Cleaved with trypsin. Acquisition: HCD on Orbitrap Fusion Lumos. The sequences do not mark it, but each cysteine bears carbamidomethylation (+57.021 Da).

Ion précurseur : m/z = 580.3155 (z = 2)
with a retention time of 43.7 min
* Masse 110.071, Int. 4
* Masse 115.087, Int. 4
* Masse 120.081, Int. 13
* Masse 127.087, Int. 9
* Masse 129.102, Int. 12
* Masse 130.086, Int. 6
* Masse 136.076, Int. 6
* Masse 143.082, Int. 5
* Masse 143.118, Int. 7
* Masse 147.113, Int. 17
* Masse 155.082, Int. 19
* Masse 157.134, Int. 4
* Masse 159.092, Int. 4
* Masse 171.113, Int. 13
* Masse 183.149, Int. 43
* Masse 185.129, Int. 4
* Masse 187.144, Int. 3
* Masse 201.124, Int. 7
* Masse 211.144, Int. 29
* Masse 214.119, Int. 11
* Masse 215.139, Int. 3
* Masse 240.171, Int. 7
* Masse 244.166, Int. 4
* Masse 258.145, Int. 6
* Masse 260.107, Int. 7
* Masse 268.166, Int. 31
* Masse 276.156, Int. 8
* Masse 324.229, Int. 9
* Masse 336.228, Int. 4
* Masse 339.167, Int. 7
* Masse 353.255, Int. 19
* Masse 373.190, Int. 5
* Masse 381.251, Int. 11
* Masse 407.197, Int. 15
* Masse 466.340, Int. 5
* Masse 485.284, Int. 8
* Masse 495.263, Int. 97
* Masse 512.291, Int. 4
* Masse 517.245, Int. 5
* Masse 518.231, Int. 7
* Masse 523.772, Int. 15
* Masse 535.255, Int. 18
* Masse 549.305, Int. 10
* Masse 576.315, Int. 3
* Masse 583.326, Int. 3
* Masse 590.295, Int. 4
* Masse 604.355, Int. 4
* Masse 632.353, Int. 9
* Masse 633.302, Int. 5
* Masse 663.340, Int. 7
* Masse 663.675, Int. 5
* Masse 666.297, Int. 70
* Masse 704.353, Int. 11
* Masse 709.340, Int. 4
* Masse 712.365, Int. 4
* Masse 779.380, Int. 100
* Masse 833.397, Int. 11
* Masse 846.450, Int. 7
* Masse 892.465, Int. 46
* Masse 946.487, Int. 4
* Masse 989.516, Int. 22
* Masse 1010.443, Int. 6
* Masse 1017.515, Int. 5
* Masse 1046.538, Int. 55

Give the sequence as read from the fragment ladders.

The neutral mass calculated from the precursor m/z 580.3155 and charge 2+ is 1158.616 Da.

y series, C-terminal end first, starting from the mass of water plus a proton (19.018):
y1 147.113: +128.095 = K
y2 276.156: +129.043 = E
y3 407.197: +131.041 = M
y4 535.255: +128.058 = Q
y5 666.297: +131.042 = M
y6 779.380: +113.083 = L/I
y7 892.465: +113.085 = L/I
y8 989.516: +97.051 = P
y9 1046.538: +57.022 = G
Whole peptide (MH+) minus the last y ion: 113.09 = L/I

b-ion ladder, read starting at the N-terminus, from a single proton (1.007):
b2 171.113: +170.106 = a mass that would fit A + V, or G + L/I
b3 268.166: +97.053 = P
b4 381.251: +113.085 = L/I

The matching sequence is IGPLLMQMEK, which has a calculated mass of 1158.614 Da. The masses do not tell L from I, so that choice is not read from the ladders.

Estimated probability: 99%
Peak labels:
GP-CO internal 127.087
y1-H2O 129.102
y1-NH3 130.086
a2 143.118
y1 147.113
GP internal 155.082
b2 171.113
PL-CO internal 183.149
PL internal 211.144
a3 240.171
y2-H2O 258.145
MQ internal 260.107
b3 268.166
y2 276.156
PLL internal 324.229
a4 353.255
LMQ internal 373.190
b4 381.251
y3 407.197
y8(2+) 495.263
y4-H2O 517.245
y4-NH3 518.231
y9(2+) 523.772
y4 535.255
PLLMQ internal 583.326
y5 666.297
y6 779.380
y7 892.465
y8 989.516
y9 1046.538
Another precursor seems to contribute: RTVQFVDWCPTGFK, 3+, precursor 580.96. Ions: b4 485.284, y5 549.305, b5 632.353, y6 709.340, b7 846.450, y8 1010.443